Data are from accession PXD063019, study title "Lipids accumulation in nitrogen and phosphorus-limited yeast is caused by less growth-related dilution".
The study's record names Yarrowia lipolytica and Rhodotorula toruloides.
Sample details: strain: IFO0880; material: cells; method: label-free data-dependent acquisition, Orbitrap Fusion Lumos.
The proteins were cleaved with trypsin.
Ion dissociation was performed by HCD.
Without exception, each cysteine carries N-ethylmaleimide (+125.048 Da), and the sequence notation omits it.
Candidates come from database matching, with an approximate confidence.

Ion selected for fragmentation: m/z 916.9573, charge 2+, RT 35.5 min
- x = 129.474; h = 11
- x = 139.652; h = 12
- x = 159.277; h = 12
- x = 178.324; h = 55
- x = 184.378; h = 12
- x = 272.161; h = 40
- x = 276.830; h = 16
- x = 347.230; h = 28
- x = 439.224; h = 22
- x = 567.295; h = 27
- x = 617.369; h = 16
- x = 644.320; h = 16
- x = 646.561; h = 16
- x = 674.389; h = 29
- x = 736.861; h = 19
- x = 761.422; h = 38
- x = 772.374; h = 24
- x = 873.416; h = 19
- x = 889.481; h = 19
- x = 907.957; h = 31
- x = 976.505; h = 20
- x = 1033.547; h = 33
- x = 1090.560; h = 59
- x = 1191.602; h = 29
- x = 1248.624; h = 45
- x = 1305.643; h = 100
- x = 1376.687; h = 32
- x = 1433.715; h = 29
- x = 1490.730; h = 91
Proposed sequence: SALAGGAGGTGGSGASGGGGVLSK [confident]
Modifications: none | Formula: C73H125N25O30 | Explained intensity: 83% | Source protein: BY PROTMAP: gi|472581895|gb|EMS19603.1| BTB domain and ankyrin repeat containing protein [Rhodosporidium toruloides NP11] gi|647394941|emb|CDR36176.1| RHTO0S01e15918g1_1 [Rhodosporidium toruloides] (FGENESH: predicted gene_1.729, A0A0K3C7R2) | Protein positions: 27-50 | Stretches of unproven order: S1-L3, G14-A15, G18-V21, L22-K24
Matched peaks: 272.16 b(3), 347.23 y(3), 439.22 b(6)-H2O, 567.30 b(8)-H2O, 617.37 y(7), 644.32 y(17)-H2O++, 674.39 y(8), 736.86 y(20)-H2O++, 761.42 y(9), 772.37 y(21)-H2O++, 889.48 y(11), 907.96 precursor-H2O++, 976.51 y(12), 1033.55 y(13), 1090.56 y(14), 1191.60 y(15), 1248.62 y(16), 1305.64 y(17), 1376.69 y(18), 1433.72 y(19), 1490.73 y(20)